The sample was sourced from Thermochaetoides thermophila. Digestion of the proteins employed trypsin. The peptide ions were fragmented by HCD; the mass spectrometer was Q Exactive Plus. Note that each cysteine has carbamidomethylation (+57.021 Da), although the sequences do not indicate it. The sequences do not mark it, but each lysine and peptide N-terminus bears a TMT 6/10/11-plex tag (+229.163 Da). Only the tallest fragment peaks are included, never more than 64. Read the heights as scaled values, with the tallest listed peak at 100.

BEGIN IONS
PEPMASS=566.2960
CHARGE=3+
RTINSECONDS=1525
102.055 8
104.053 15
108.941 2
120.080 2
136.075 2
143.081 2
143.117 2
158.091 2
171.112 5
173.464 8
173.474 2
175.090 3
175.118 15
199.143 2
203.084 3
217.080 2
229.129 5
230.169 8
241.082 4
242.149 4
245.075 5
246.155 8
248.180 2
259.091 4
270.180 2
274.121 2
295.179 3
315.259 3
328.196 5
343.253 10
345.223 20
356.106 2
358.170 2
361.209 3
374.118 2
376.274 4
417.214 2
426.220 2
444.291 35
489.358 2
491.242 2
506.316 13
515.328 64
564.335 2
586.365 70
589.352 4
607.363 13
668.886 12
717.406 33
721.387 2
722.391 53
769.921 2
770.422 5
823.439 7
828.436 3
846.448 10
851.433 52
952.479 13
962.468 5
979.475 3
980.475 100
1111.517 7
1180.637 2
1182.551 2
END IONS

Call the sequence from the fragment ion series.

With m/z 566.2960 and charge 3+, the precursor has a neutral mass of 1695.866 Da.

For the y series, read from the C-terminus and start from water plus a proton (19.018):
y1 175.118: +156.100 = R
y2 246.155: +71.037 = A
y3 345.223: +99.068 = V
y4 444.291: +99.068 = V
y5 515.328: +71.037 = A
y6 586.365: +71.037 = A
y7 717.406: +131.041 = M
y8 846.448: +129.042 = E
Beyond the last y ion, up to the whole peptide (MH+): 850.43 = a gap of unknown composition

b ions: N-terminus first, starting mass one proton (1.007):
b1 343.253: +342.246 = L/I with the terminal +229.16
b2 506.316: +163.063 = Y
b3 607.363: +101.047 = T
b4 722.391: +115.028 = D
b5 851.433: +129.042 = E
b6 980.475: +129.042 = E
b7 1111.517: +131.042 = M
b8 1182.551: +71.034 = A

Peptide: IYTDEEMAAVVAR | calculated mass: 1695.870 Da. The ladders do not distinguish L from I.

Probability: 0.99
Labelled peaks: 175.12 [y1], 246.16 [y2], 345.22 [y3], 444.29 [y4], 515.33 [y5], 586.37 [y6], 717.41 [y7], 846.45 [y8], 343.25 [b1], 506.32 [b2], 607.36 [b3], 722.39 [b4], 851.43 [b5], 980.48 [b6], 1111.52 [b7], 1182.55 [b8], 158.09 [y1-NH3], 229.13 [y2-NH3], 328.20 [y3-NH3], 828.44 [y8-H2O], 589.35 [b3-H2O], 962.47 [b6-H2O], 315.26 [a1], 823.44 [a5], 952.48 [a6], 143.08 [int(AA)], 143.12 [int(AV-CO)], 171.11 [int(AV)], 175.09 [int(MA-CO)], 199.14 [int(VV)], 203.08 [int(MA)], 217.08 [int(TD)], 241.08 [int(EE-H2O)], 242.15 [int(AAV)], 245.08 [int(DE)], 259.09 [int(EE)], 270.18 [int(AVV)], 274.12 [int(MAA)], 356.11 [int(DEE-H2O)], 374.12 [int(DEE)], 102.06 [E immonium], 104.05 [M immonium], 136.08 [Y immonium], 230.17 [intact tag]